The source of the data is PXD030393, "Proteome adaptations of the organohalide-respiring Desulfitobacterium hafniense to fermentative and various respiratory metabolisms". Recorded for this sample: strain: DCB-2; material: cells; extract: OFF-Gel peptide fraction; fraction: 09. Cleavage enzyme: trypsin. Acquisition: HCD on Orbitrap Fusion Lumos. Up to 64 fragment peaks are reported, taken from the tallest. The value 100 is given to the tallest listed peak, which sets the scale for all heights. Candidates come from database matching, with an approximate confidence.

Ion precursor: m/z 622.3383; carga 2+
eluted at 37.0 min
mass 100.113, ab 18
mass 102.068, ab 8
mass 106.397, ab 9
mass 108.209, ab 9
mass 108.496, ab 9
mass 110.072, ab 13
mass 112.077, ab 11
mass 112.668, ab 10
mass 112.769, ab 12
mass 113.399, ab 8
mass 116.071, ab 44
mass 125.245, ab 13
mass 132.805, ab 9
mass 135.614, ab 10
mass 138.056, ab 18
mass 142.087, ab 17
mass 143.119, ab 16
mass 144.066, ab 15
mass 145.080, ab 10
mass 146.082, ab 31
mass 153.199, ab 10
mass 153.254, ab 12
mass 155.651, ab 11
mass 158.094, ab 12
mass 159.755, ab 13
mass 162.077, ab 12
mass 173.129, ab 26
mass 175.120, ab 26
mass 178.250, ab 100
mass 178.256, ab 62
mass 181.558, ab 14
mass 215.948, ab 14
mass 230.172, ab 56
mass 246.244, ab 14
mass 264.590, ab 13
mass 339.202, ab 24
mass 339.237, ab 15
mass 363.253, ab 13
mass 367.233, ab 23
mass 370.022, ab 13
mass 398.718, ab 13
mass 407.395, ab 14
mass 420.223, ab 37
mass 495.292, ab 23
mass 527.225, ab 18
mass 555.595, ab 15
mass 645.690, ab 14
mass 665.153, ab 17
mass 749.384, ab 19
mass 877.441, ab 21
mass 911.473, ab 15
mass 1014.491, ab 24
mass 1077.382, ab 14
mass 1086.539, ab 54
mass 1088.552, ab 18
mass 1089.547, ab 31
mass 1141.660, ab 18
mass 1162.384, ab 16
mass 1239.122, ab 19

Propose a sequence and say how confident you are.
1. [+229.1629]-HQISESSAR - 0.98

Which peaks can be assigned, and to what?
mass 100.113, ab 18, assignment ?
mass 102.068, ab 8, assignment ?
mass 106.397, ab 9, assignment ?
mass 108.209, ab 9, assignment ?
mass 108.496, ab 9, assignment ?
mass 110.072, ab 13, assignment imm H
mass 112.077, ab 11, assignment ?
mass 112.668, ab 10, assignment ?
mass 112.769, ab 12, assignment ?
mass 113.399, ab 8, assignment ?
mass 116.071, ab 44, assignment ?
mass 125.245, ab 13, assignment ?
mass 132.805, ab 9, assignment ?
mass 135.614, ab 10, assignment ?
mass 138.056, ab 18, assignment ?
mass 142.087, ab 17, assignment ?
mass 143.119, ab 16, assignment ?
mass 144.066, ab 15, assignment ?
mass 145.080, ab 10, assignment ?
mass 146.082, ab 31, assignment ?
mass 153.199, ab 10, assignment ?
mass 153.254, ab 12, assignment ?
mass 155.651, ab 11, assignment ?
mass 158.094, ab 12, assignment y1-NH3+
mass 159.755, ab 13, assignment ?
mass 162.077, ab 12, assignment ?
mass 173.129, ab 26, assignment ?
mass 175.120, ab 26, assignment y1+
mass 178.250, ab 100, assignment ?
mass 178.256, ab 62, assignment ?
mass 181.558, ab 14, assignment ?
mass 215.948, ab 14, assignment ?
mass 230.172, ab 56, assignment intact tag
mass 246.244, ab 14, assignment ?
mass 264.590, ab 13, assignment ?
mass 339.202, ab 24, assignment b4-H2O++
mass 339.237, ab 15, assignment a1+
mass 363.253, ab 13, assignment ?
mass 367.233, ab 23, assignment b1+
mass 370.022, ab 13, assignment ?
mass 398.718, ab 13, assignment ?
mass 407.395, ab 14, assignment ?
mass 420.223, ab 37, assignment y4+
mass 495.292, ab 23, assignment b2+
mass 527.225, ab 18, assignment ?
mass 555.595, ab 15, assignment ?
mass 645.690, ab 14, assignment ?
mass 665.153, ab 17, assignment ?
mass 749.384, ab 19, assignment y7+
mass 877.441, ab 21, assignment y8+
mass 911.473, ab 15, assignment b6+
mass 1014.491, ab 24, assignment ?
mass 1077.382, ab 14, assignment ?
mass 1086.539, ab 54, assignment ?
mass 1088.552, ab 18, assignment ?
mass 1089.547, ab 31, assignment ?
mass 1141.660, ab 18, assignment ?
mass 1162.384, ab 16, assignment ?
mass 1239.122, ab 19, assignment ?